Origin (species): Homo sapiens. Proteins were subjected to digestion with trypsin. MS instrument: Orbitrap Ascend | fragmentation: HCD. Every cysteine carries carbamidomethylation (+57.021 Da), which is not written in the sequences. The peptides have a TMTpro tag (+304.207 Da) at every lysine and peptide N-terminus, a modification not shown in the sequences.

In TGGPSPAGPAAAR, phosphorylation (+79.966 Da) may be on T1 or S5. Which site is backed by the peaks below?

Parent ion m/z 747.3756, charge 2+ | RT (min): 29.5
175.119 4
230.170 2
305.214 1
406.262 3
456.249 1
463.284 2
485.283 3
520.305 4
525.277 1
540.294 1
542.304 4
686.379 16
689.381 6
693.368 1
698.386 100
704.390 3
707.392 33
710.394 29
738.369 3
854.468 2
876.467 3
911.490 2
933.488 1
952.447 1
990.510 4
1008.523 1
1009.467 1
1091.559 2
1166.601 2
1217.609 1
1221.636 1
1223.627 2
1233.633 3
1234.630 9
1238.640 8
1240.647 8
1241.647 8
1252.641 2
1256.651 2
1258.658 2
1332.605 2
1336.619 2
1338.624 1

b1 at 406.262, b2 at 463.284 and b3 at 520.305 can be explained by S5 but not by T1. site: S5 | peptide: TGGPS[+79.9663]PAGPAAAR.

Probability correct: 0.99
Assignments: 175.119 y1, 485.283 y5, 542.304 y6, 710.394 y8, 406.262 b1, 463.284 b2, 520.305 b3, 952.447 b7, 1009.467 b8, 525.277 y6-NH3, 693.368 y8-NH3, 876.467 y10-H3PO4, 933.488 y11-H3PO4, 990.510 y12-H3PO4, 686.379 b5-H3PO4, 854.468 b7-H3PO4, 911.490 b8-H3PO4, 698.386 parent-H3PO4(2+), 738.369 parent-H2O(2+), 305.214 tag ion